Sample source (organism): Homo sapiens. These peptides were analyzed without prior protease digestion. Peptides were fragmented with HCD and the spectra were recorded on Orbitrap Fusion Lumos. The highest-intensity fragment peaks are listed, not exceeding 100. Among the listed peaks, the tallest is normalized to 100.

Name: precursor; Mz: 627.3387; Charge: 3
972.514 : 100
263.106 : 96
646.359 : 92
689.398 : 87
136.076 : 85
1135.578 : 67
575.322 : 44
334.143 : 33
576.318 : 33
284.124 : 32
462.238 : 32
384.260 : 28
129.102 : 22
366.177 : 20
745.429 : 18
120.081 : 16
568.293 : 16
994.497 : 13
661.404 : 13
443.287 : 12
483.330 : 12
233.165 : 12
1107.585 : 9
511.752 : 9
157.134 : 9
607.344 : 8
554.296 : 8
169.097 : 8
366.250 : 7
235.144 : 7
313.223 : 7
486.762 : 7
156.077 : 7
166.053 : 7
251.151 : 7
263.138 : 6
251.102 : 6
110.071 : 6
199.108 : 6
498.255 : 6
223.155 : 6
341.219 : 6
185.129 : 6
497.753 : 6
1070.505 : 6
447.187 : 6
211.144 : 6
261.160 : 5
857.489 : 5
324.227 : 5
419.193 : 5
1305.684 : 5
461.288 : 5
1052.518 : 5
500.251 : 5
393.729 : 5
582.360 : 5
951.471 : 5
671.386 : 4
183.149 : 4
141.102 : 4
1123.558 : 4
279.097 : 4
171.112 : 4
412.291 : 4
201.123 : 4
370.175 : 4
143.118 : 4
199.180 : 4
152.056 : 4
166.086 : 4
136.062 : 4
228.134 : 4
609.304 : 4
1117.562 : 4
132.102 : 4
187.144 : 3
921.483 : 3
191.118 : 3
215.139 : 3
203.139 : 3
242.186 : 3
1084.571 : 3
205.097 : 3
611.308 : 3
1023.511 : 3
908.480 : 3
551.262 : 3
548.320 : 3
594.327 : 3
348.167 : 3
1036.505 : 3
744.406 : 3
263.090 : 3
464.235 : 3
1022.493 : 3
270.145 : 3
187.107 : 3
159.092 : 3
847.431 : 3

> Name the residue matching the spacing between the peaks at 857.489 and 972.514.
Between the peaks lies a gap of 115.025, matching aspartate (D), for which the residue mass is 115.027.

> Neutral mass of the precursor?
1878.994 Da = 3 × (m/z − 1.00728).

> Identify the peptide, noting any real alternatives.
LDHPIIPADYVAIKAPM[Oxidation]
Certainty: 99%

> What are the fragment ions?
972.514 b9, 263.106 y2, 646.359 y6, 689.398 b6, 136.076 imm(Y), 1135.578 b10, 575.322 y5, 334.143 y3, 576.318 b5, 284.124 internal PAD, 462.238 y4, 384.260 internal AIKA, 366.177 b3, 745.429 y7, 568.293 b10++, 661.404 a6, 1107.585 a10, 157.134 internal AI-CO, 607.344 internal PIIPAD, 169.097 internal PA, 235.144 internal YV-CO, 313.223 internal AIK, 486.762 b9++, 166.053 y1, 263.138 internal YV, 251.102 internal DY-CO, 110.071 imm(H), 199.108 y2-CH4SO, 185.129 internal AI, 447.187 internal PADY, 211.144 internal PI, 857.489 b8, 324.227 internal PII, 1305.684 b12, 461.288 internal HPII, 393.729 b7++, 582.360 y6-CH4SO, 671.386 b6-H2O, 183.149 internal PI-CO, 141.102 internal PA-CO, 279.097 internal DY, 171.112 internal VA, 412.291 internal VAIK, 201.123 a2, 143.118 internal VA-CO, 1117.562 b10-H2O, 242.186 internal IK, 1023.511 y9, 548.320 a5, 348.167 b3-H2O, 270.145 y3-CH4SO

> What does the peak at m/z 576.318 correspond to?
mz=576.318; ion=b5; description=the first 5 residues (LDHPI), charge 1+

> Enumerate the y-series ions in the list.
y1, y2, y3, y4, y5, y6, y7 and y9.

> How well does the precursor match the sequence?
The m/z should be 627.3377 in theory, so the error is +1.5 ppm.